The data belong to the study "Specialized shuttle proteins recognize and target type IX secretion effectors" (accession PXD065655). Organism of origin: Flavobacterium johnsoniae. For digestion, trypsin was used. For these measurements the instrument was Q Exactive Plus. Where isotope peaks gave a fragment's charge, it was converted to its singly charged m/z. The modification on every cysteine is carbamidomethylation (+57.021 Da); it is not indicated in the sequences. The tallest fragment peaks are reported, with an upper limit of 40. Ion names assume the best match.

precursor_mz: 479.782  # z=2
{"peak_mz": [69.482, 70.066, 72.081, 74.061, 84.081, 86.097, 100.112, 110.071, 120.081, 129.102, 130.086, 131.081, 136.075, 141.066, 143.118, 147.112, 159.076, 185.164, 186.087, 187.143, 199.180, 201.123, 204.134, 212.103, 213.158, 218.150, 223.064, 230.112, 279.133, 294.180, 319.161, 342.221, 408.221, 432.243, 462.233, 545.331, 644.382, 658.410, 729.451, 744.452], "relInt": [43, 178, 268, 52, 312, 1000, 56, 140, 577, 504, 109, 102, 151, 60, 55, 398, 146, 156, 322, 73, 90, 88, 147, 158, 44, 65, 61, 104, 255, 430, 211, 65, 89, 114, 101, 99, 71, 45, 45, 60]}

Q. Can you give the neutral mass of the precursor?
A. (m/z − 1.00728) × 2 = 957.549 Da.

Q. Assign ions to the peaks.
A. 147.11 = y1, 204.13 = y2, 319.16 = y3, 432.24 = y4, 545.33 = y5, 658.41 = y6, 729.45 = y7, 159.08 = b2, 230.11 = b3, 129.10 = y1-H2O, 130.09 = y1-NH3, 141.07 = b2-H2O, 212.10 = b3-H2O, 131.08 = a2, 84.08 = imm K-NH3, 86.10 = imm L/I

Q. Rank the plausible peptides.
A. ASAALILN[+0.9840]GK
Conf.: 99%

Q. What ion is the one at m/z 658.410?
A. The signal at m/z 658.410 is annotated y6: the last 6 residues (LILNGK), charge 1+.

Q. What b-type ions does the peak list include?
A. b2 and b3.